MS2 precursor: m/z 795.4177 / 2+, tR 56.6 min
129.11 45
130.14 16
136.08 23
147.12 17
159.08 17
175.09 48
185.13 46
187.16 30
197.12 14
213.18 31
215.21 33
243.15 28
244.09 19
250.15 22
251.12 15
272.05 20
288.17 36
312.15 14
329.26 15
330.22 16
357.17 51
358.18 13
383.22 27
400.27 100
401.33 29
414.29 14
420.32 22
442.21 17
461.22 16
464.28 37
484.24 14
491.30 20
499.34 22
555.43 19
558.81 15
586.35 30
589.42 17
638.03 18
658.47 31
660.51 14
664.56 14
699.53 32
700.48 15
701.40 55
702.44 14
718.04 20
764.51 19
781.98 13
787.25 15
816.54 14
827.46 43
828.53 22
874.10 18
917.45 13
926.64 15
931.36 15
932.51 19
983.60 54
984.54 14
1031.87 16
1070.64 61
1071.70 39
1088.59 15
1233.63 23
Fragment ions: 175.09 y(1) +R | 400.27 y(3) +PQ | 499.34 y(4) +V | 586.35 y(5) +S | 699.53 y(6) +L | 827.46 y(7) +Q | 414.29 y(7)^2 | 926.64 y(8) +V | 983.60 y(9) +G | 1070.64 y(10) +S | 1233.63 y(11) +Y | 243.15 b(2) +IE | 357.17 b(3) +N | 383.22 y(3)-NH3 | 215.21 a(2) | 329.26 a(3) | 136.08 imm Y | 358.18 b(3) 13C | 401.33 y(3) 13C | 700.48 y(6) 13C | 828.53 y(7) 13C | 984.54 y(9) 13C | 1071.70 y(10) 13C
Top candidate: IENYSGVQLSVPQR
Match confidence: 99%
Lower-ranked matches: -
Modified residues: none; Error: -0.0 ppm; Backbone bonds with an ion: 11 of 13; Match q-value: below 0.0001; Protein's organism: Mycolicibacterium smegmatis; Observed mass: 1588.821 Da

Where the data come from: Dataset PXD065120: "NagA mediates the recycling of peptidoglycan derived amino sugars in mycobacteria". The biological source of the sample is Mycolicibacterium smegmatis. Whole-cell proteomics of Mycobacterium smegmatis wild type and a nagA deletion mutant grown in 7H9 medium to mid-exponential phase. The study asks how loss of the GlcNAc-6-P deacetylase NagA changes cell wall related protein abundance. Sample details: material: whole cells; medium: Middlebrook 7H9; time: mid-exponential phase (OD600 0.8); genotype: nagA deletion mutant. The digest was prepared with trypsin. Instrument = Orbitrap Fusion. Fragment tolerance: 0.5 m/z.